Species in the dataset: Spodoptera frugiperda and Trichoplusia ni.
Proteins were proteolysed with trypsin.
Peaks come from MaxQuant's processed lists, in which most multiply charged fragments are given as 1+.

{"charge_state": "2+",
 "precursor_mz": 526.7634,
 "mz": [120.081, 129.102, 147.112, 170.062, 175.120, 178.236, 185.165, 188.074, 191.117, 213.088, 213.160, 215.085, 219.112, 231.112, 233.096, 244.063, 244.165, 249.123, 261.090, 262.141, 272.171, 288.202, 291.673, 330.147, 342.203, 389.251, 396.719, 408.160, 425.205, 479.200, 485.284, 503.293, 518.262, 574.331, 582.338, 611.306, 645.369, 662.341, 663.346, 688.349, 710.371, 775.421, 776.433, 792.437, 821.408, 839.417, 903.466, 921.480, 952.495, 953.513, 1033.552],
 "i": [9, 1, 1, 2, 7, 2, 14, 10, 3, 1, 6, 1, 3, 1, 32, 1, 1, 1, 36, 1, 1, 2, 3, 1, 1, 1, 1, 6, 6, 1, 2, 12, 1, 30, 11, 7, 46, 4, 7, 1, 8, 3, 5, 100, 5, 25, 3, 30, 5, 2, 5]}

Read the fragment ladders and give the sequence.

Precursor: m/z 526.7634; charge: 2+; neutral mass: 1051.512 Da.

Take water plus a proton (19.018) as the start and read the y series from the C-terminus:
y1 175.120: +156.102 = R
y2 288.202: +113.082 = L/I
y3 389.251: +101.049 = T
y4 503.293: +114.042 = N
y5 574.331: +71.038 = A
y6 645.369: +71.038 = A
y7 792.437: +147.068 = F
y8 921.480: +129.043 = E
From the end of the y ladder to the whole peptide (MH+): 131.04 = M

The b ladder begins at 1.007 (a proton) and is read from the N-terminus:
b2 261.090: +260.083 = a mass that would fit E + M
b3 408.160: +147.070 = F
b4 479.200: +71.040 = A

The spectrum is assigned to MEFAANTIR, calculated mass 1051.512 Da. The mass differences alone cannot distinguish L from I.

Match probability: 0.99
Interpreted peaks:
m/z 120.081: imm(F)
m/z 175.120: y1+
m/z 191.117: int(FA-CO)
m/z 219.112: int(FA)
m/z 233.096: a2+
m/z 261.090: b2+
m/z 288.202: y2+
m/z 389.251: y3+
m/z 396.719: y7++
m/z 408.160: b3+
m/z 479.200: b4+
m/z 485.284: y4-H2O+
m/z 503.293: y4+
m/z 574.331: y5+
m/z 645.369: y6+
m/z 792.437: y7+
m/z 903.466: y8-H2O+
m/z 921.480: y8+